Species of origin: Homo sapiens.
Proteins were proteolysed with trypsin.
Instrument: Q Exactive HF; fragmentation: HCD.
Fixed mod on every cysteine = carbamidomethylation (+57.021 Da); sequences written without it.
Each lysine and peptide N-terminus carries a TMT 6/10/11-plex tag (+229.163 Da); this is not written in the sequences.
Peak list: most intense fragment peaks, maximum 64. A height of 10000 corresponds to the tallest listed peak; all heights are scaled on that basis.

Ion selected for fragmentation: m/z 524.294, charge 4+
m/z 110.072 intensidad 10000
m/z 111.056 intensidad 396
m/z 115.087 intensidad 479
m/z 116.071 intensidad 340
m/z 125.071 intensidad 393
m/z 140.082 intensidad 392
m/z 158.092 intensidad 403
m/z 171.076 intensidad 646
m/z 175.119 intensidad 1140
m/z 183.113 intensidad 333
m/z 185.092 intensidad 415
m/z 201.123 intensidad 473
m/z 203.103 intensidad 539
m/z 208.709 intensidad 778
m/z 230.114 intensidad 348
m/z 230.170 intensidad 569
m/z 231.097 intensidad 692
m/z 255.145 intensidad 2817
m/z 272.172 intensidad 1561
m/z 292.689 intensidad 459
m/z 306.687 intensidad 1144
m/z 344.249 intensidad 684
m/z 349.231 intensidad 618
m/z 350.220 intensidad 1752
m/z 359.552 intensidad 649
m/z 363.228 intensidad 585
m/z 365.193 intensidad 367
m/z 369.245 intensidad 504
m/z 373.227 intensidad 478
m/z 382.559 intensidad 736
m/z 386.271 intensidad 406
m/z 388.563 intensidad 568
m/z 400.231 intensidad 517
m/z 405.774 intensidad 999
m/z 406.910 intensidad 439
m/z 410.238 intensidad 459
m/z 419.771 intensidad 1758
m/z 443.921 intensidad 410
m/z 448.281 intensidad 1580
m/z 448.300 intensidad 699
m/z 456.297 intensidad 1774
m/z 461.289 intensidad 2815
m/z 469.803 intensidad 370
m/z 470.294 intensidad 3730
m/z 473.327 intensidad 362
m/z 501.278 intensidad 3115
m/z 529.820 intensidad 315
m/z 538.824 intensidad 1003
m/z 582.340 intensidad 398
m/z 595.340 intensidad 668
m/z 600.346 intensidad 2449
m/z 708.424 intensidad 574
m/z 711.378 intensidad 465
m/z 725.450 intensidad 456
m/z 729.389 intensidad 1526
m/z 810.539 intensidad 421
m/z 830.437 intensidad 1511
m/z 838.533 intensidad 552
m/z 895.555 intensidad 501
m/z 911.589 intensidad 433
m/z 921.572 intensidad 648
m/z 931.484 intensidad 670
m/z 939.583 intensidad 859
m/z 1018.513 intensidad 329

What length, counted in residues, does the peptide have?
16 residues long.

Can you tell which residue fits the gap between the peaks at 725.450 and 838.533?
The match is leucine or isoleucine (L/I): gap 113.083, residue mass 113.084.

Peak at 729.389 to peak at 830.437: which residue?
The match is threonine (T): gap 101.048, residue mass 101.048.

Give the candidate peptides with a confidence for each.
RPELLTHSTTEVTQPR
Est. probability: 99%

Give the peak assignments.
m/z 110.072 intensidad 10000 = imm H
m/z 111.056 intensidad 396 = unknown
m/z 115.087 intensidad 479 = unknown
m/z 116.071 intensidad 340 = unknown
m/z 125.071 intensidad 393 = unknown
m/z 140.082 intensidad 392 = unknown
m/z 158.092 intensidad 403 = y1-NH3
m/z 171.076 intensidad 646 = unknown
m/z 175.119 intensidad 1140 = y1
m/z 183.113 intensidad 333 = int(VT-H2O)
m/z 185.092 intensidad 415 = int(TT-H2O)
m/z 201.123 intensidad 473 = int(VT)
m/z 203.103 intensidad 539 = int(TT)
m/z 208.709 intensidad 778 = unknown
m/z 230.114 intensidad 348 = int(TQ)
m/z 230.170 intensidad 569 = whole tag
m/z 231.097 intensidad 692 = int(TE)
m/z 255.145 intensidad 2817 = y2-NH3
m/z 272.172 intensidad 1561 = y2
m/z 292.689 intensidad 459 = unknown
m/z 306.687 intensidad 1144 = b3++
m/z 344.249 intensidad 684 = unknown
m/z 349.231 intensidad 618 = unknown
m/z 350.220 intensidad 1752 = unknown
m/z 359.552 intensidad 649 = b7+++
m/z 363.228 intensidad 585 = b4++
m/z 365.193 intensidad 367 = unknown
m/z 369.245 intensidad 504 = unknown
m/z 373.227 intensidad 478 = unknown
m/z 382.559 intensidad 736 = unknown
m/z 386.271 intensidad 406 = b1
m/z 388.563 intensidad 568 = b8+++
m/z 400.231 intensidad 517 = y3
m/z 405.774 intensidad 999 = unknown
m/z 406.910 intensidad 439 = unknown
m/z 410.238 intensidad 459 = unknown
m/z 419.771 intensidad 1758 = b5++
m/z 443.921 intensidad 410 = unknown
m/z 448.281 intensidad 1580 = unknown
m/z 448.300 intensidad 699 = unknown
m/z 456.297 intensidad 1774 = unknown
m/z 461.289 intensidad 2815 = b6-H2O++
m/z 469.803 intensidad 370 = unknown
m/z 470.294 intensidad 3730 = b6++
m/z 473.327 intensidad 362 = unknown
m/z 501.278 intensidad 3115 = y4
m/z 529.820 intensidad 315 = b7-H2O++
m/z 538.824 intensidad 1003 = b7++
m/z 582.340 intensidad 398 = b8++
m/z 595.340 intensidad 668 = b3-NH3
m/z 600.346 intensidad 2449 = y5
m/z 708.424 intensidad 574 = b4-NH3
m/z 711.378 intensidad 465 = y6-H2O
m/z 725.450 intensidad 456 = b4
m/z 729.389 intensidad 1526 = y6
m/z 810.539 intensidad 421 = a5
m/z 830.437 intensidad 1511 = y7
m/z 838.533 intensidad 552 = b5
m/z 895.555 intensidad 501 = unknown
m/z 911.589 intensidad 433 = a6
m/z 921.572 intensidad 648 = b6-H2O
m/z 931.484 intensidad 670 = y8
m/z 939.583 intensidad 859 = b6
m/z 1018.513 intensidad 329 = y9